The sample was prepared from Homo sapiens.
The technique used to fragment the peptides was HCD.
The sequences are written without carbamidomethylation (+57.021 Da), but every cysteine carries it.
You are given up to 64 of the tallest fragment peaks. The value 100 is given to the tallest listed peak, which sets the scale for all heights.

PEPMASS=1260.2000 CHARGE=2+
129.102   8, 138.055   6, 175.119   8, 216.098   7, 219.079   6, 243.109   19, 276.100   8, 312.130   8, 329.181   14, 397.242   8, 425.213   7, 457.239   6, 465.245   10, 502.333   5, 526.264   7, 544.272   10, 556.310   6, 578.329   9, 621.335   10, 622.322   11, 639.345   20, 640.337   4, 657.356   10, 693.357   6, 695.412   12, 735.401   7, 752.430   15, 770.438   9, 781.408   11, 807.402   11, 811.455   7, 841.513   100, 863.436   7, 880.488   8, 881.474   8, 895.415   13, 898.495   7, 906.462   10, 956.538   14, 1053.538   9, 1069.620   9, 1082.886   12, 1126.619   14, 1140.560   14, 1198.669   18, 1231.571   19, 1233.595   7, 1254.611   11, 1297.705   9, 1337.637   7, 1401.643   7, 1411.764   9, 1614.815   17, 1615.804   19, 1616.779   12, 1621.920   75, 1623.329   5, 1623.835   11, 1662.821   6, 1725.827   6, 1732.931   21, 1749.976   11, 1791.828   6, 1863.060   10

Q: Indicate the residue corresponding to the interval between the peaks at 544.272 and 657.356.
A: The gap comes to 113.084. The residue that fits is leucine or isoleucine (L/I), residue mass 113.084.

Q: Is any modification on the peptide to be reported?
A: No, none.

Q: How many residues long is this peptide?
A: Its length is 22 residues.

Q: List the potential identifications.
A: TINQSLLQPLNVEIDPEIQKVK
Reliability: 0.99

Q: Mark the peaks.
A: {"129.102": "y1-H2O", "216.098": "QS internal", "243.109": "NQ internal", "329.181": "b3", "457.239": "b4", "502.333": "y4", "526.264": "b5-H2O", "544.272": "b5", "639.345": "b6-H2O", "657.356": "b6", "752.430": "b7-H2O", "770.438": "b7", "811.455": "y14^2+", "841.513": "y7", "880.488": "b8-H2O", "881.474": "b8-NH3", "898.495": "b8", "956.538": "y8", "1069.620": "y9", "1198.669": "y10", "1411.764": "y12", "1621.920": "y14", "1732.931": "y15-NH3", "1749.976": "y15", "1863.060": "y16"}

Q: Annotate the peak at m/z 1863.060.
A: mz=1863.060; ion=y16; description=the last 16 residues (LQPLNVEIDPEIQKVK), charge 1+

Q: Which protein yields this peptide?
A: Keratin, type II cytoskeletal 1 (KRT1, P04264), residues 156 to 177.

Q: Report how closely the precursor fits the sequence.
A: The theoretical m/z is 1260.2076, which gives an error of -6.0 ppm.

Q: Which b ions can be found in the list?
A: b3, b4, b5, b6, b7 and b8.